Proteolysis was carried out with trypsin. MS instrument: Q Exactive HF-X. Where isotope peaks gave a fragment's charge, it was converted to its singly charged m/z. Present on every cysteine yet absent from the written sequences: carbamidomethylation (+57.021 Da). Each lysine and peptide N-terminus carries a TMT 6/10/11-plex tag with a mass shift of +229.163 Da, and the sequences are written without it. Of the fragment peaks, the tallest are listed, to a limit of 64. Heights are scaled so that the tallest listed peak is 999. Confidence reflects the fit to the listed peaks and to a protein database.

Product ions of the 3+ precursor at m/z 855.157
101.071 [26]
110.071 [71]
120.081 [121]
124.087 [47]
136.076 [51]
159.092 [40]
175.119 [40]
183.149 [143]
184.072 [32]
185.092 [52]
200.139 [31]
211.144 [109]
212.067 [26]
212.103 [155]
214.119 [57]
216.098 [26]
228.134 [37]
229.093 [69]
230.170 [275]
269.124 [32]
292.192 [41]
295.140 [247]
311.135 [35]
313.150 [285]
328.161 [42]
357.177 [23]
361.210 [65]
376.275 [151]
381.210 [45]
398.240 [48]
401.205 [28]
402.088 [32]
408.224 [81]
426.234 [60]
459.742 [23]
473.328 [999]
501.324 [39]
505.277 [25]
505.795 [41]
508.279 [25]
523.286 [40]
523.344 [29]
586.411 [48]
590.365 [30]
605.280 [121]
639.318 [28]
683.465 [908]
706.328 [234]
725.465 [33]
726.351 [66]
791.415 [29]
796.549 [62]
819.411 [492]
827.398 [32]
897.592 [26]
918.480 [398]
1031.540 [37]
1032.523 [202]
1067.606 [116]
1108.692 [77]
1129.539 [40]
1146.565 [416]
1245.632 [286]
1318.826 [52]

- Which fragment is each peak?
  376.28 y1 +K; 473.33 y2 +P; 586.41 y3 +L; 683.47 y4 +P; 796.55 y5 +L; 897.59 y6 +T; 1108.69 y8 +PN; 1318.83 y10 +PL; 361.21 b1 +M; 605.28 b3 +ED; 706.33 b4 +T; 819.41 b5 +L; 918.48 b6 +V; 1032.52 b7 +N; 1146.57 b8 +N; 1245.63 b9 +V; 1129.54 b8-NH3; 791.42 a5; 183.15 internal PL-CO; 211.14 internal PL; 212.10 internal PN; 214.12 internal VN; 216.10 internal NT; 229.09 internal NN; 295.14 internal PNT-H2O; 313.15 internal PNT; 328.16 internal VNN; 426.23 internal LPNT; 523.29 internal PLPNT; 230.17 whole tag

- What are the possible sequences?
  1. MEDTLVNNVPLPNTLPLPK [confident, 99%]

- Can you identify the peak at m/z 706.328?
  That's b4 at m/z 706.328, in other words the first 4 residues (MEDT), charge 1+.